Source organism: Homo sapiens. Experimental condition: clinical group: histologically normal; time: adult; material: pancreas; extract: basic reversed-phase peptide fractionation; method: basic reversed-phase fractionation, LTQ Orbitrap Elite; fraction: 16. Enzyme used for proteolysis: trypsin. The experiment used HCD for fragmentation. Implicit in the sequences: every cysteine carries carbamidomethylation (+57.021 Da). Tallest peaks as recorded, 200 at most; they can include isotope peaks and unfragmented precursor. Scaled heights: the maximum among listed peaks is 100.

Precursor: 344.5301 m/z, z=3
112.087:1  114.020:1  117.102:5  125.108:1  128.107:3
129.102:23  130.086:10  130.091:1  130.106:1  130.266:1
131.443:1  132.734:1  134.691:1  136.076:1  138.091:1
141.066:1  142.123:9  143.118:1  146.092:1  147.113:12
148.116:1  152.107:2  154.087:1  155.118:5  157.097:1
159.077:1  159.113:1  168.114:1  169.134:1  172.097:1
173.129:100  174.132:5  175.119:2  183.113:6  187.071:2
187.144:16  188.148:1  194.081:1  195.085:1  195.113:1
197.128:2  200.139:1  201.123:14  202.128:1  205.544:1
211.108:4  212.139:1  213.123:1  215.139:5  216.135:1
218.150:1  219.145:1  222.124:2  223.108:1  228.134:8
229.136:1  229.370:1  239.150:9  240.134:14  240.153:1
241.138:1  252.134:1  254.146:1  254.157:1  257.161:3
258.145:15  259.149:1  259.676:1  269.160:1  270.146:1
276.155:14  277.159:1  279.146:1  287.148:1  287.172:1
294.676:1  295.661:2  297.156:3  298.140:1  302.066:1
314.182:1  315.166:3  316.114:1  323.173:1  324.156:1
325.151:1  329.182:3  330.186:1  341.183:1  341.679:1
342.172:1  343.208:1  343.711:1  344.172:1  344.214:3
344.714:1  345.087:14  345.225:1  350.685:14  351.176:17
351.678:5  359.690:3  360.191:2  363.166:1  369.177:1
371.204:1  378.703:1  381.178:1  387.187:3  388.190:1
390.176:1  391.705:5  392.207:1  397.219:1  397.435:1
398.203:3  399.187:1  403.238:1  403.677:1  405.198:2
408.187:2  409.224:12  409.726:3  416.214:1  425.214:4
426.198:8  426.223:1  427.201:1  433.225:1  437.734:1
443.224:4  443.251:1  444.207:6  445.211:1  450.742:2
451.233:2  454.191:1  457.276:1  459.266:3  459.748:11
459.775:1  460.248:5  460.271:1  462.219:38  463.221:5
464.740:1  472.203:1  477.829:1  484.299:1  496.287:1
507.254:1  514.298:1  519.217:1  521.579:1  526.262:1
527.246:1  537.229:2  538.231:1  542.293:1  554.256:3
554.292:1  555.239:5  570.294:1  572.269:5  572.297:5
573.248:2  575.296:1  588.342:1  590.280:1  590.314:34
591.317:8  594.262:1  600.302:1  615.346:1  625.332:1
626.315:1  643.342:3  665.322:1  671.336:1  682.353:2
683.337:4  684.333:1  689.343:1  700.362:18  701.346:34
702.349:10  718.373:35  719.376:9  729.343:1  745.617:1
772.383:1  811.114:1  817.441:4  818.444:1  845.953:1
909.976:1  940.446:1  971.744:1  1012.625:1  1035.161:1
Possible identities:
1. ITVQKGEEK	99%
Mass error: +2.5 ppm | Taxon: Homo sapiens
Assignments: 147.113 [y1 +K], 276.155 [y2 +E], 405.198 [y3 +E], 462.219 [y4 +G], 590.314 [y5 +K], 295.661 [y5(2+)], 718.373 [y6 +Q], 359.690 [y6(2+)], 817.441 [y7 +V], 409.224 [y7(2+)], 459.748 [y8(2+) +T], 215.139 [b2 +IT], 129.102 [y1-H2O], 130.086 [y1-NH3], 258.145 [y2-H2O], 387.187 [y3-H2O], 444.207 [y4-H2O], 287.148 [y5-NH3(2+)], 700.362 [y6-H2O], 701.346 [y6-NH3], 350.685 [y6-H2O(2+)], 351.176 [y6-NH3(2+)], 450.742 [y8-H2O(2+)], 451.233 [y8-NH3(2+)], 197.128 [b2-H2O], 187.144 [a2], 159.077 [internal GE-CO], 173.129 [internal TV-CO], 183.113 [internal TV-H2O], 187.071 [internal GE], 200.139 [internal VQ-CO], 201.123 [internal TV], 228.134 [internal VQ], 257.161 [internal QK], 297.156 [internal KGE-H2O], 314.182 [internal QKG], 315.166 [internal KGE], 316.114 [internal GEE], 329.182 [internal TVQ], 443.224 [internal QKGE], 457.276 [internal TVQK], 130.106 [y1-H2O+i], 148.116 [y1+i], 174.132 [internal TV-CO+i], 188.148 [a2+i], 202.128 [internal TV+i], 229.136 [internal VQ+i], 259.149 [y2-H2O+i], 277.159 [y2+i], 330.186 [internal TVQ+i], 351.678 [y6-NH3(2+)+i], 360.191 [y6(2+)+i], 388.190 [y3-H2O+i], 409.726 [y7(2+)+i], 445.211 [y4-H2O+i], 460.248 [y8(2+)+i], 463.221 [y4+i], 591.317 [y5+i], 702.349 [y6-NH3+i], 719.376 [y6+i], 818.444 [y7+i]